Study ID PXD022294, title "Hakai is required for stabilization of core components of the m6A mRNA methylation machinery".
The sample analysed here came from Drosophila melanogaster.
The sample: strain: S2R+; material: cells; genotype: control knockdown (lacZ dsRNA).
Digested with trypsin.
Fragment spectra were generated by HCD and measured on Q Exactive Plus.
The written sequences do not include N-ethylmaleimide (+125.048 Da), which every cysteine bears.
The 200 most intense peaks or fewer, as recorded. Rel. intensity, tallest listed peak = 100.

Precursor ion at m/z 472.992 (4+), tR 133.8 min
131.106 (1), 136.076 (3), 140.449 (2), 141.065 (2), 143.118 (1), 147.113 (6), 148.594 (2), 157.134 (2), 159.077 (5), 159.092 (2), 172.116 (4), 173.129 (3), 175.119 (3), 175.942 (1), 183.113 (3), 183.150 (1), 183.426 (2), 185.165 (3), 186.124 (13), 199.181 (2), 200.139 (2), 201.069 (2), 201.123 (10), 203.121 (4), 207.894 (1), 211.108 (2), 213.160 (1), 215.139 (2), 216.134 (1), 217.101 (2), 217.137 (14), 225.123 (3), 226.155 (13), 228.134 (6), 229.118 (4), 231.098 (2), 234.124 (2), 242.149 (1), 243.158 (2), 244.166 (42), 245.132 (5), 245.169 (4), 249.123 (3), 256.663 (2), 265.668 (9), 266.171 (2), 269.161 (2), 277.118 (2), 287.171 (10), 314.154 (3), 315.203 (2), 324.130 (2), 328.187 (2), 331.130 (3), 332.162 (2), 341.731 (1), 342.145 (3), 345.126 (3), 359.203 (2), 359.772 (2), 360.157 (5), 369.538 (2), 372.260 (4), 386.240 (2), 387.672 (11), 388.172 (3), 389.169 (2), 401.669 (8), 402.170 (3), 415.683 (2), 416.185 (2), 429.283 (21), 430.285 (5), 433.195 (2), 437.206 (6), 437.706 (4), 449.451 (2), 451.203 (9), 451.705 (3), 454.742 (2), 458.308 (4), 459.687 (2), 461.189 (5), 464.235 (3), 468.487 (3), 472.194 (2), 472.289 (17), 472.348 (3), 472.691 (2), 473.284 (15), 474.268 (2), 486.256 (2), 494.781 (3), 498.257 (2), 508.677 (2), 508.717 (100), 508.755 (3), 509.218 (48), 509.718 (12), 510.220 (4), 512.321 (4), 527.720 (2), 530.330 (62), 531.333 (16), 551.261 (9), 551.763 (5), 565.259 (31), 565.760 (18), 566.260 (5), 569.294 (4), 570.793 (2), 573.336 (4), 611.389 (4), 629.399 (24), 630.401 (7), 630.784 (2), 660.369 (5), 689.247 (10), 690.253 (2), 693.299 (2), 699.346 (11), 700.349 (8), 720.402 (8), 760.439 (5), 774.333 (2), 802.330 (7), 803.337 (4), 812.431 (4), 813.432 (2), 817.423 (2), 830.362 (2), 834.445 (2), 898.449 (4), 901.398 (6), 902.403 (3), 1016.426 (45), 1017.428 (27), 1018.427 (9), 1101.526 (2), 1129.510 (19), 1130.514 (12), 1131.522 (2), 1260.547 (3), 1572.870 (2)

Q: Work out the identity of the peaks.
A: 147.113 -> y1, 244.166 -> y2, 372.260 -> y3, 429.283 -> y4, 530.330 -> y5, 265.668 -> y5++, 629.399 -> y6, 315.203 -> y6++, 760.439 -> y7, 494.781 -> y9++, 324.130 -> b3, 461.189 -> b4, 231.098 -> b4++, 689.247 -> b5, 345.126 -> b5++, 802.330 -> b6, 401.669 -> b6++, 901.398 -> b7, 451.203 -> b7++, 1016.426 -> b8, 508.717 -> b8++, 1129.510 -> b9, 565.259 -> b9++, 1260.547 -> b10, 630.784 -> b10++, 226.155 -> y2-H2O, 512.321 -> y5-H2O, 256.663 -> y5-H2O++, 611.389 -> y6-H2O, 159.077 -> a2, 433.195 -> a4, 774.333 -> a6, 468.487 -> parent-H2O++++, 173.129 -> VT-CO internal, 183.113 -> VT-H2O internal, 185.165 -> LV-CO internal, 186.124 -> GK internal, 201.123 -> VT internal, 213.160 -> LV internal, 217.137 -> LM-CO internal, 229.118 -> DL internal, 245.132 -> LM internal, 269.161 -> TGK-H2O internal, 287.171 -> TGK internal, 314.154 -> MVT-H2O internal, 328.187 -> LVD internal, 332.162 -> MVT internal, 360.157 -> DLM internal, 386.240 -> VTGK internal, 245.169 -> y2 M+1, 266.171 -> y5++ M+1, 402.170 -> b6++ M+1, 430.285 -> y4 M+1, 451.705 -> b7++ M+1, 509.218 -> b8++ M+1, 509.718 -> b8++ M+2, 510.220 -> b8++ M+3, 531.333 -> y5 M+1, 565.760 -> b9++ M+1, 566.260 -> b9++ M+2, 630.401 -> y6 M+1, 690.253 -> b5 M+1, 803.337 -> b6 M+1, 902.403 -> b7 M+1, 1017.428 -> b8 M+1, 1018.427 -> b8 M+2, 1130.514 -> b9 M+1, 1131.522 -> b9 M+2

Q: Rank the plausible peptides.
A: DAHHCLVDLMVTGKPK
How sure: almost certain

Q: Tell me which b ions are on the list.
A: b3, b4, b5, b6, b7, b8, b9 and b10.

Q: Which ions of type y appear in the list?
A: y1, y2, y3, y4, y5, y6, y7 and y9.